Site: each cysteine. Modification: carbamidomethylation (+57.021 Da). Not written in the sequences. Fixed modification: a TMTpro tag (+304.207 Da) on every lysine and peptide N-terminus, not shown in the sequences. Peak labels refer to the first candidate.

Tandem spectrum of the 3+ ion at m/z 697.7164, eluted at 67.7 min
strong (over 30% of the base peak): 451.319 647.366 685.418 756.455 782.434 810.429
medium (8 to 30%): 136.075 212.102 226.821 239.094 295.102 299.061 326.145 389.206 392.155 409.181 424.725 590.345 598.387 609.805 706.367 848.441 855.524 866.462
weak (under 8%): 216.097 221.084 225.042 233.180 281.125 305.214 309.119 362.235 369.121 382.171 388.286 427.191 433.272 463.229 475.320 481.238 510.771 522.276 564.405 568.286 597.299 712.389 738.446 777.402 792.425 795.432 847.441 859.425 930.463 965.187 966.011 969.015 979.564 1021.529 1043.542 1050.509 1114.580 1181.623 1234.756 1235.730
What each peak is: 810.429 (b(5)), 756.455 (y(4)), 782.434 (a(5)), 647.366 (b(4)), 451.319 (y(1)), 685.418 (y(3)), 590.345 (b(3)), 598.387 (y(2)), 212.102 (int(PN)), 326.145 (int(PNN)), 855.524 (y(5)), 136.075 (immonium Y), 427.191 (int(PNNT)), 475.320 (b(2)), 1021.529 (b(7)), 305.214 (whole tag), 738.446 (y(4)-H2O), 362.235 (b(1)), 216.097 (int(NT)), 792.425 (b(5)-H2O), 597.299 (int(PNNTVA))
Leading candidate: GIDGYPNNTVASFK
Reliability: 0.99
Modifications: only the fixed ones; Monoisotopic mass: 2090.1293 Da; Cleavages seen: 11 of 13; From protein: UgpQ protein (ugpQ, Q6MJG0); Protein positions: 59-72; Organism: Bdellovibrio bacteriovorus; Neutral mass: 2090.127 Da; Residues the ladder does not order: P6-N7, N8-T9
Apparently also in the isolation window: QGTDAAMALAM[+15.9949]GHVMLR/3 at m/z 698.36, with 706.367 (b(4)), 712.389 (y(6)), 777.402 (b(5)), 848.441 (b(6)), 859.425 (y(7)), 930.463 (y(8)), 1043.542 (y(9)), 1114.580 (y(10))

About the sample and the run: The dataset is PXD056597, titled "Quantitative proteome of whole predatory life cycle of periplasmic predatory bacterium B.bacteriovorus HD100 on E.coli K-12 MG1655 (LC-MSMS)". The sample under study is from Bdellovibrio bacteriovorus HD100. Enzymatic digestion was performed using trypsin. Which instrument? Orbitrap Fusion Lumos.